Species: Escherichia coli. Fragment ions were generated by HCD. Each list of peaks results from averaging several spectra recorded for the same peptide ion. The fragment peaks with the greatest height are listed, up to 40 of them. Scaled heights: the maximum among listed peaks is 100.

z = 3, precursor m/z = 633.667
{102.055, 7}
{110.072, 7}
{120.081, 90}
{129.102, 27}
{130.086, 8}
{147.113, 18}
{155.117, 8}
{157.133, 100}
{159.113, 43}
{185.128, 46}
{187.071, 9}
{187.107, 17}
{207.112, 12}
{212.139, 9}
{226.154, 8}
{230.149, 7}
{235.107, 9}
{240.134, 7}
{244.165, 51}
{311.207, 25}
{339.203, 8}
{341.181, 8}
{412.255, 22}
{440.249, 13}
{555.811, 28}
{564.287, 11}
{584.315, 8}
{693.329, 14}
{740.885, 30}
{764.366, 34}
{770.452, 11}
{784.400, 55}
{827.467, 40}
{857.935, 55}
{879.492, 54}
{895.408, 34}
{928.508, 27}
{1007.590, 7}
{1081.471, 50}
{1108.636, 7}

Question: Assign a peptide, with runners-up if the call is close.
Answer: ALFSGGEETKPA[+42.0470]EQPAPK (99%)

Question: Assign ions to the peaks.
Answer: imm(E) 102.06; imm(F) 120.08; y1-H2O 129.10; y1-NH3 130.09; y1 147.11; a2 157.13; b2 185.13; int GE 187.07; int FS-CO 207.11; int TK-H2O 212.14; y2-H2O 226.15; int TK 230.15; int FS 235.11; y2 244.17; y4 412.26; y8 2+ 440.25; y14 2+ 740.89; y15 2+ 784.40; y16 2+ 857.94; y8 879.49; y9 1007.59; y10 1108.64

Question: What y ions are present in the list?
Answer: y1, y2, y4, y8, y9, y10, y14, y15 and y16.

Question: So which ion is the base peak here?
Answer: Assignment for m/z 157.133: a2, i.e. the first 2 residues (AL), charge 1+, minus CO.

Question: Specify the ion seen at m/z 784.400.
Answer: Identity of m/z 784.400: y15 2+ - the last 15 residues (SGGEETKPAEQPAPK), charge 2+.

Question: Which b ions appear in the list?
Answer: b2.